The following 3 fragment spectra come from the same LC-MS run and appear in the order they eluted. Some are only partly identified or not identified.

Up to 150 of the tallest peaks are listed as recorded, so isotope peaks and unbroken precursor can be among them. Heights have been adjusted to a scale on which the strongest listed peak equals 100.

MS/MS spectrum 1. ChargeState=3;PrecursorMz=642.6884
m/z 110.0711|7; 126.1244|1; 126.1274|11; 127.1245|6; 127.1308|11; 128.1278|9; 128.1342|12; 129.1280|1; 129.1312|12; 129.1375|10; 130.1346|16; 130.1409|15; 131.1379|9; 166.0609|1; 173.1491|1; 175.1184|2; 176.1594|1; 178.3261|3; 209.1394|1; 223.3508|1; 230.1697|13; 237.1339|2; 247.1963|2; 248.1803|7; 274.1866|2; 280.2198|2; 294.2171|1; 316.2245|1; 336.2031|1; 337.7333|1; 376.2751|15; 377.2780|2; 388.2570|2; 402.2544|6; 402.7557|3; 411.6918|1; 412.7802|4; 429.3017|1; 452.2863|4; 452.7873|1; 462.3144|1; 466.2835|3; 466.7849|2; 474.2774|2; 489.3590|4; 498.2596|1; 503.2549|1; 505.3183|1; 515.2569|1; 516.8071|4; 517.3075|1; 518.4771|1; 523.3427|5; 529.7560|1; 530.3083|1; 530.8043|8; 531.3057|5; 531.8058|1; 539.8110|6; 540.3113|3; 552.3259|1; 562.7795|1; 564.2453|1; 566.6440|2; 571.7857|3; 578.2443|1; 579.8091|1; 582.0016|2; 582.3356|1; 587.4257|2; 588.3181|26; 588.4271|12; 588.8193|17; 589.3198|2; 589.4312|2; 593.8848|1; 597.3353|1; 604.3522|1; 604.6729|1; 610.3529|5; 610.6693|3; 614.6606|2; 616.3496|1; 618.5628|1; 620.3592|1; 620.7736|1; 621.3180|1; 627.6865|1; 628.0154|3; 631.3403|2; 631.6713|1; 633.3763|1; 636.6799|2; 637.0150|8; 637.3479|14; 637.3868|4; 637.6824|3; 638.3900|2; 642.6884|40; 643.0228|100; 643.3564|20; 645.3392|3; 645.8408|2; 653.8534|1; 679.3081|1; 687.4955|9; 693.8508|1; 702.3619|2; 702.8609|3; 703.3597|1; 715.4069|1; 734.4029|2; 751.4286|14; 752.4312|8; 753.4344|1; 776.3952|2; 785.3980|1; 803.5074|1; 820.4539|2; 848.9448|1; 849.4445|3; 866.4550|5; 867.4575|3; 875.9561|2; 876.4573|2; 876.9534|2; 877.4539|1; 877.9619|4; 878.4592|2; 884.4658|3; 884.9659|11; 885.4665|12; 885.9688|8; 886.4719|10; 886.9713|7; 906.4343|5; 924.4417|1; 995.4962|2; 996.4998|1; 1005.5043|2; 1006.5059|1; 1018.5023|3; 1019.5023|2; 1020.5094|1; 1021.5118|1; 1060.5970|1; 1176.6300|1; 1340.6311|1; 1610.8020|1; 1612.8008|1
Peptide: [TMT6plex]-K[TMT6plex]SEQEN[Deamidated]NNFK[TMT6plex]
How sure: almost certain
Explained intensity: 50%
Fragment annotation: 126.1244 reporter, 126.1274 reporter, 127.1245 reporter, 127.1308 reporter, 128.1278 reporter, 128.1342 reporter, 129.1280 reporter, 129.1312 reporter, 129.1375 reporter, 130.1346 reporter, 130.1409 reporter, 131.1379 reporter, 230.1697 cleaved tag, 294.2171 b1++, 337.7333 b2++, 376.2751 y1, 377.2780 y1 iso1, 402.2544 b3++, 402.7557 b3++ iso1, 466.2835 b4++, 466.7849 b4++ iso1, 523.3427 y2, 530.8043 b5++, 531.3057 b5++ iso1, 531.8058 b5++ iso2, 579.8091 b6-NH3++, 587.4257 b1, 588.3181 b6++, 588.8193 b6++ iso1, 589.3198 b6++ iso2, 620.3592 y3-NH3, 636.6799 prec-H2O+++, 637.0150 prec-NH3+++, 637.3479 prec-NH3+++ iso1, 637.3868 y3, 637.6824 prec-NH3+++ iso2, 638.3900 y3 iso1, 642.6884 prec+++, 645.3392 b7++, 645.8408 b7++ iso1, 693.8508 b8-NH3++, 702.3619 b8++, 702.8609 b8++ iso1, 703.3597 b8++ iso2, 734.4029 y4-NH3, 751.4286 y4, 752.4312 y4 iso1, 753.4344 y4 iso2, 803.5074 b3, 866.4550 y5, 867.4575 y5 iso1, 995.4962 y6, 996.4998 y6 iso1, 1060.5970 b5

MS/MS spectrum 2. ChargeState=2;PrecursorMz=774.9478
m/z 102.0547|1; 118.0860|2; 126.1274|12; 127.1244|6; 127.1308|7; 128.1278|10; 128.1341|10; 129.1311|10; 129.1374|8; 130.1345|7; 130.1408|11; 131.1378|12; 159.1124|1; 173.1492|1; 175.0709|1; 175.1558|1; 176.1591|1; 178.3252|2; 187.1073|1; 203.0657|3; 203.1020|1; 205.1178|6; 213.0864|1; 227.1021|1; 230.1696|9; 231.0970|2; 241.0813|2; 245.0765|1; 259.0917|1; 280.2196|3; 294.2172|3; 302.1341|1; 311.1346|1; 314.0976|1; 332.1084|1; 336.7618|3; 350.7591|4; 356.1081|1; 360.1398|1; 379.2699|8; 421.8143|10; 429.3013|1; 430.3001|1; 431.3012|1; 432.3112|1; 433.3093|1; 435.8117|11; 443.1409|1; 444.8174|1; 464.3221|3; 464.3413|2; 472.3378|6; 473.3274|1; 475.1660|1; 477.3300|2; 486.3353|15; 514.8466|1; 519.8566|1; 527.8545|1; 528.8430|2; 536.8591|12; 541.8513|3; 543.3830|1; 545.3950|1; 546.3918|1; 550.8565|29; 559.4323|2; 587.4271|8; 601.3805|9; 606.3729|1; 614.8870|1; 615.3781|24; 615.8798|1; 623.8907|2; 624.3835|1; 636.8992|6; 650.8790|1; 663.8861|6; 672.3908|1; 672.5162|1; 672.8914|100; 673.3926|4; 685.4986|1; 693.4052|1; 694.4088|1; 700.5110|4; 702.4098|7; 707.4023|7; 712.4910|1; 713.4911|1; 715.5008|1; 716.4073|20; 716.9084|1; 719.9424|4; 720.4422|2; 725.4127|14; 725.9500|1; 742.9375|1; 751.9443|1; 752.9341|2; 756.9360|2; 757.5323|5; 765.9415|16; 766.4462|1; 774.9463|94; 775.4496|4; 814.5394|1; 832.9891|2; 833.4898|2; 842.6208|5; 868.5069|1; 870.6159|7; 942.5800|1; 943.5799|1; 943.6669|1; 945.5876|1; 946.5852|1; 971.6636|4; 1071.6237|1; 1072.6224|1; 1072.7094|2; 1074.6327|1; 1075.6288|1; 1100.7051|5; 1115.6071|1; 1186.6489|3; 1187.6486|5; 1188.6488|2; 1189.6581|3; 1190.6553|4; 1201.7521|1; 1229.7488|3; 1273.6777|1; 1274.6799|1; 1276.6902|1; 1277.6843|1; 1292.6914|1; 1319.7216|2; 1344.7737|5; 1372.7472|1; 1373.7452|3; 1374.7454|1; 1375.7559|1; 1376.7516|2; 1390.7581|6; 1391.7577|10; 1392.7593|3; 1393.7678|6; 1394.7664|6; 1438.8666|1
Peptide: [TMT6plex]-K[TMT6plex]LGLTEEDSV
How sure: almost certain
Explained intensity: 69%
Fragment annotation: 102.0547 immonium E, 118.0860 y1, 126.1274 reporter, 127.1244 reporter, 127.1308 reporter, 128.1278 reporter, 128.1341 reporter, 129.1311 reporter, 129.1374 reporter, 130.1345 reporter, 130.1408 reporter, 131.1378 reporter, 175.0709 int. DS-CO, 187.1073 y2-H2O, 203.0657 int. DS, 203.1020 int. TE-CO, 205.1178 y2, 213.0864 int. TE-H2O, 230.1696 cleaved tag, 231.0970 int. TE, 241.0813 int. EE-H2O, 245.0765 int. ED, 259.0917 int. EE, 302.1341 y3-H2O, 314.0976 int. EDS-H2O, 332.1084 int. EDS, 360.1398 int. TEE, 475.1660 int. TEED, 477.3300 b5-H2O++, 486.3353 b5++, 541.8513 b6-H2O++, 550.8565 b6++, 559.4323 a1, 587.4271 b1, 606.3729 b7-H2O++, 615.3781 b7++, 615.8798 b7++ iso1, 663.8861 b8-H2O++, 672.5162 a2, 672.8914 b8++, 673.3926 b8++ iso1, 700.5110 b2, 707.4023 b9-H2O++, 716.4073 b9++, 716.9084 b9++ iso1, 757.5323 b3, 765.9415 prec-H2O++, 766.4462 prec-H2O++ iso1, 774.9463 prec++, 775.4496 prec++ iso1, 842.6208 a4, 870.6159 b4, 943.6669 a5, 971.6636 b5, 1072.7094 a6, 1100.7051 b6, 1201.7521 a7, 1229.7488 b7, 1344.7737 b8

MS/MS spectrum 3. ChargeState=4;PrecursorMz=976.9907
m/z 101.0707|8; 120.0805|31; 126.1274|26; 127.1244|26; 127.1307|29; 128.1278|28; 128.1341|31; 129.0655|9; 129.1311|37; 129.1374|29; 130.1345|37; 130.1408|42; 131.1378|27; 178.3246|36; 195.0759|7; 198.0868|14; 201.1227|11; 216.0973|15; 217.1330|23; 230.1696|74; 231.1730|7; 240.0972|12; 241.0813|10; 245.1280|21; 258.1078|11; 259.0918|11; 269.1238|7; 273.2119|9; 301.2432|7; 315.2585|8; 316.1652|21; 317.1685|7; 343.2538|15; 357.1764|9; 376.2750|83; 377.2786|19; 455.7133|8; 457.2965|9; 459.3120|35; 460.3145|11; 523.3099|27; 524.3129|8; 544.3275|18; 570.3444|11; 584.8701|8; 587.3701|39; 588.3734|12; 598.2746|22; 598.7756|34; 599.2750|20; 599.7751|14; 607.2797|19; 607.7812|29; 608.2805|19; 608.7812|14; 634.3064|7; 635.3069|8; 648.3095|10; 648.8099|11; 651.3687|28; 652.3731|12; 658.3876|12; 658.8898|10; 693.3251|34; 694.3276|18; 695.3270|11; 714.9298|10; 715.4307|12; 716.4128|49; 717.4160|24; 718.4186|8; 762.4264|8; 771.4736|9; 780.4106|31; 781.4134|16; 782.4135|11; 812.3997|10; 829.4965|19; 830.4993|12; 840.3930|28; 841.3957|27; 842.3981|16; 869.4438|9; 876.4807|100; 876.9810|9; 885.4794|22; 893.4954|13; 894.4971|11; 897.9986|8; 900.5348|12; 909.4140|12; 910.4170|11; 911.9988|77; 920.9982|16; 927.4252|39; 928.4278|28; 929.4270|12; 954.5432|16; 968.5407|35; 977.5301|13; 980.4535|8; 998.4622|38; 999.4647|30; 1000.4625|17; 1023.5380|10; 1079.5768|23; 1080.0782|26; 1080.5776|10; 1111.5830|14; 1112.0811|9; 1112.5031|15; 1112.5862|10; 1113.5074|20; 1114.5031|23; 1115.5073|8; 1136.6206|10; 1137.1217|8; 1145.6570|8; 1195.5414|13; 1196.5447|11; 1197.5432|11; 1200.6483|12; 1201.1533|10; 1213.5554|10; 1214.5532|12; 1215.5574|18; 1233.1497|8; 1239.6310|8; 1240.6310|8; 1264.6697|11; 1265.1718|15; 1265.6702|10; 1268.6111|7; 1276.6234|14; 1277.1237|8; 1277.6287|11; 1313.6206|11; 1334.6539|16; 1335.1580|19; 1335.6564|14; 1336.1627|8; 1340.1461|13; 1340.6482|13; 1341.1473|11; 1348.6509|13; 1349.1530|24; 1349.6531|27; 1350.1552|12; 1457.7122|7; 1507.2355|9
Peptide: [TMT6plex]-INSC[Methylthio]FSANTVEQIIEN[Deamidated]LRQDGSPFAIEQM[Oxidation]K[TMT6plex] via the M+1 peak
How sure: about even
Not ruled out: [TMT6plex]-INSC[Methylthio]FSANTVEQ[Deamidated]IIENLRQDGSPFAIEQM[Oxidation]K[TMT6plex] via the M+1 peak (less likely); [TMT6plex]-INSC[Methylthio]FSANTVEQIIENLRQ[Deamidated]DGSPFAIEQM[Oxidation]K[TMT6plex] via the M+1 peak (less likely)
Fragment annotation (best match): 101.0707 immonium Q, 120.0805 immonium F, 126.1274 reporter, 127.1244 reporter, 127.1307 reporter, 128.1278 reporter, 128.1341 reporter, 129.1311 reporter, 129.1374 reporter, 130.1345 reporter, 130.1408 reporter, 131.1378 reporter, 230.1696 cleaved tag, 231.1730 cleaved tag iso1, 315.2585 a1, 316.1652 int. PFA, 317.1685 int. PFA iso1, 343.2538 b1, 357.1764 int. VEQ, 376.2750 y1, 377.2786 y1 iso1, 457.2965 b2, 459.3120 y2-CH4SO, 460.3145 y2-CH4SO iso1, 523.3099 y2, 524.3129 y2 iso1, 544.3275 b3, 587.3701 y3-CH4SO, 588.3734 y3-CH4SO iso1, 651.3687 y3, 652.3731 y3 iso1, 693.3251 b4, 694.3276 b4 iso1, 695.3270 b4 iso2, 716.4128 y4-CH4SO, 717.4160 y4-CH4SO iso1, 718.4186 y4-CH4SO iso2, 780.4106 y4, 781.4134 y4 iso1, 782.4135 y4 iso2, 812.3997 a5, 829.4965 y5-CH4SO, 830.4993 y5-CH4SO iso1, 840.3930 b5, 841.3957 b5 iso1, 842.3981 b5 iso2, 893.4954 y5, 894.4971 y5 iso1, 900.5348 y6-CH4SO, 909.4140 b6-H2O, 910.4170 b6-H2O iso1, 927.4252 b6, 928.4278 b6 iso1, 929.4270 b6 iso2, 980.4535 b7-H2O, 998.4622 b7, 999.4647 b7 iso1, 1000.4625 b7 iso2, 1112.5031 b8, 1113.5074 b8 iso1, 1114.5031 b8 iso2, 1115.5073 b8 iso3, 1195.5414 b9-H2O, 1196.5447 b9-H2O iso1, 1197.5432 b9-H2O iso2, 1213.5554 b9, 1214.5532 b9 iso1, 1215.5574 b9 iso2, 1276.6234 b20++, 1277.1237 b20++ iso1, 1277.6287 b20++ iso2, 1348.6509 b22++, 1349.1530 b22++ iso1, 1349.6531 b22++ iso2, 1350.1552 b22++ iso3

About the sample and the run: The origin of the sample is Mus musculus. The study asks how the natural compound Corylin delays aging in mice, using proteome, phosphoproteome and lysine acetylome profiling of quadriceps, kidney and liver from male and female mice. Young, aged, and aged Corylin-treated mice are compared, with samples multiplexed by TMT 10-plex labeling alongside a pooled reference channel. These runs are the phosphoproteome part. Experimental condition: strain: C57BL/6J; material: quadriceps muscle; extract: TiO2 phosphopeptide enrichment (acetyl-lysine flow-through); sex: female; mixed groups: young, aged, aged + Corylin, pooled reference. Proteins were proteolysed with trypsin. MS instrument: Orbitrap Fusion Lumos.